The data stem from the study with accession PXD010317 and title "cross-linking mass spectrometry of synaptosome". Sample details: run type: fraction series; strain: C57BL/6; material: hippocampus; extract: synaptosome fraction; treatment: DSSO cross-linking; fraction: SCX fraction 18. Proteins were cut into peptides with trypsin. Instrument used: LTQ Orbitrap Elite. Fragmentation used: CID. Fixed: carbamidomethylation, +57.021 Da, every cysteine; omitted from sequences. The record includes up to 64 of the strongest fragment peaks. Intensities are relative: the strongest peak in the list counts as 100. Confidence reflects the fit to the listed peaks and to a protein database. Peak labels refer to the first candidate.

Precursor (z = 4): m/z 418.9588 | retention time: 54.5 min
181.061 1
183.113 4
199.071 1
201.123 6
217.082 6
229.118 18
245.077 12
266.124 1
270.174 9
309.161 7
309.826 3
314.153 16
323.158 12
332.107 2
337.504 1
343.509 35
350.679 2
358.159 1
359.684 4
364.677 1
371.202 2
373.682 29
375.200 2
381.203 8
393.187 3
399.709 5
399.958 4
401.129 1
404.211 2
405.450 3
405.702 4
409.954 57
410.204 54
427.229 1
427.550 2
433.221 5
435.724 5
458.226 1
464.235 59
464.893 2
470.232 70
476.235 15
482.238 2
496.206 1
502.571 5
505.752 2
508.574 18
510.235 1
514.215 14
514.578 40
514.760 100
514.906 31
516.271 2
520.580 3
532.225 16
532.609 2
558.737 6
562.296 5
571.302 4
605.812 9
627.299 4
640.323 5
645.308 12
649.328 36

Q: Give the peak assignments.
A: 270.174 is y4++; 371.202 is y6++ +SD; 435.724 is y7++ +E; 464.235 is y8++ +G; 309.826 is y8+++; 514.760 is y9++ +T; 343.509 is y9+++; 571.302 is y10++ +L; 381.203 is y10+++; 482.238 is y13+++ +ESS; 520.580 is y14+++ +D; 229.118 is b2 +ID; 358.159 is b3 +E; 532.225 is b5 +SS; 645.308 is b6 +L; 505.752 is y9-H2O++; 562.296 is y10-H2O++; 605.812 is y11-H2O++; 649.328 is y12-H2O++; 514.215 is b5-H2O; 627.299 is b6-H2O; 201.123 is a2; 199.071 is int(ES-H2O); 217.082 is int(ES); 245.077 is int(DE); 332.107 is int(DES)

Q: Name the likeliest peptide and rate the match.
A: IDESSLTGESDHVRK
Certainty: almost certain, 99%

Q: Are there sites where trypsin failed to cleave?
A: It contains 1, located after R14.

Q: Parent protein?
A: Calcium-transporting ATPase (Atp2b3, Q0VF55), residues 239 to 253.

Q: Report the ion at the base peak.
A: m/z 514.760 is labelled y9++, which refers to the last 9 residues (TGESDHVRK), charge 2+.